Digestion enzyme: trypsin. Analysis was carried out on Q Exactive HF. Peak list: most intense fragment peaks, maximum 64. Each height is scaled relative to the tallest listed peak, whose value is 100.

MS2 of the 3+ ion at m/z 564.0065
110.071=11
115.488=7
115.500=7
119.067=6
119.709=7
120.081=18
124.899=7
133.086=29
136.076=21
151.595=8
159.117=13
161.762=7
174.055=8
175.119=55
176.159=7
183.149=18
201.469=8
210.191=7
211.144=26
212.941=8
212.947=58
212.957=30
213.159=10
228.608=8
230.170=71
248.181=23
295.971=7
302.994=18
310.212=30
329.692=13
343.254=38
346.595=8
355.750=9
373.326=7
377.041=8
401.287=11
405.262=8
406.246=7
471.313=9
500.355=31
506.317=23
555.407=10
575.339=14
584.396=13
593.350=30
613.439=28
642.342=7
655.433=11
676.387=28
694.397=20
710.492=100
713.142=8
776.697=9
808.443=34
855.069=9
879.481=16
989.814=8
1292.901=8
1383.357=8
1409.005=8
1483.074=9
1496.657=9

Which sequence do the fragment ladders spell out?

Precursor m/z 564.0065, charge 3+, neutral mass 1688.998 Da.

y ladder, starting at 19.018 for water plus a proton, read from the C-terminus:
y1 175.119: +156.101 = R
y3 401.287: +226.168 = perhaps L/I + L/I
y4 500.355: +99.068 = V
y5 613.439: +113.084 = L/I
y6 710.492: +97.053 = P
From the final y ion to the full peptide (MH+): 979.51 = a stretch that the mass alone does not identify

b ions read from the N-terminal end; the starting point is a proton (1.007):
b1 343.254: +342.247 = L/I with the terminal +229.16
b2 506.317: +163.063 = Y
b3 593.350: +87.033 = S
b4 694.397: +101.047 = T
b5 808.443: +114.046 = N
b6 879.481: +71.038 = A

b 879.481 plus y 710.492 differs from the neutral mass plus two protons by 101.04 = T

So far the sequence reads (tmt)-LYSTNATPLV[226.168 Da]R, with masses in place of the unread parts. L is written for L/I.

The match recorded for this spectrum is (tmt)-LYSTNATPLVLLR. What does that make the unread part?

226.168: LL, 226.168 by calculation
Its calculated mass is 1689.003 Da, and the precursor gives 1688.998.

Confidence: 0.99
Matched peaks:
  710.492 y6
  230.170 whole tag
  175.119 y1
  343.254 b1
  808.443 b5
  500.355 y4
  593.350 b3
  310.212 int. PLV
  613.439 y5
  676.387 b4-H2O
  211.144 int. PL
  506.317 b2
  136.076 immonium Y
  694.397 b4
  183.149 int. PL-CO
  879.481 b6
  575.339 b3-H2O
  401.287 y3
  213.159 int. LV
  355.750 y6++